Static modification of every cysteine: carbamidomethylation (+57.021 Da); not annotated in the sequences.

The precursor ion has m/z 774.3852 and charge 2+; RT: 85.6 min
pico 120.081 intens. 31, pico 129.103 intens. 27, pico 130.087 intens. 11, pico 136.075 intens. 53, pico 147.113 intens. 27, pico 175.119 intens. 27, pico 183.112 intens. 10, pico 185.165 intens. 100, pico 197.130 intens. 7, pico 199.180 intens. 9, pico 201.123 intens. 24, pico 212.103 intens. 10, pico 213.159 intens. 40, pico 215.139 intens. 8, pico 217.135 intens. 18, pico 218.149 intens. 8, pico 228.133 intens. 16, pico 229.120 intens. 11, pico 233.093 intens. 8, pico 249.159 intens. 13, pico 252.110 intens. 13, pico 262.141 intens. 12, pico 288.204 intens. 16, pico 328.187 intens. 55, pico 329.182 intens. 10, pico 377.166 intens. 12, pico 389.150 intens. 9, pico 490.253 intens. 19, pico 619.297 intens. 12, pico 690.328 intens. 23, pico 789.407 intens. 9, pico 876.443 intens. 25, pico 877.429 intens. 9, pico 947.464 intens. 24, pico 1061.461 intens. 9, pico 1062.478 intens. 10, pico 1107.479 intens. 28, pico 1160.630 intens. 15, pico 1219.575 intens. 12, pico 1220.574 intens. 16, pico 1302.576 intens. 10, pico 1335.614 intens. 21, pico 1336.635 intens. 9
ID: LVDLCASVAELDDK, high, 99%
Modifications: only the fixed ones; Calculated mass: 1546.7549 Da; Explained intensity: 62%; Bond coverage: 12 of 13; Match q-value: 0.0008; Protein's organism: Rattus norvegicus; Observed mass: 1546.756 Da
Peak annotations: 129.103 y1-18 | 130.087 y1-17 | 147.113 y1 | 185.165 a2 | 201.123 internal DL-28 | 213.159 b2 | 229.120 internal DL | 262.141 y2 | 328.187 b3 | 329.182 internal ASVA | 377.166 y3 | 389.150 internal DLC | 490.253 y4 | 619.297 y5 | 690.328 y6 | 789.407 y7 | 876.443 y8 | 947.464 y9 | 1107.479 y10 | 1220.574 y11 | 1335.614 y12

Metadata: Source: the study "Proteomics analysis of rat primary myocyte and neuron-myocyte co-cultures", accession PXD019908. The sample comes from Rattus norvegicus. The sample: material: neonatal cardiomyocyte and sympathetic neuron co-culture cells; treatment: co-culture with sympathetic stellate neurons. The protein sample was treated with trypsin for digestion. Acquisition instrument: Q Exactive.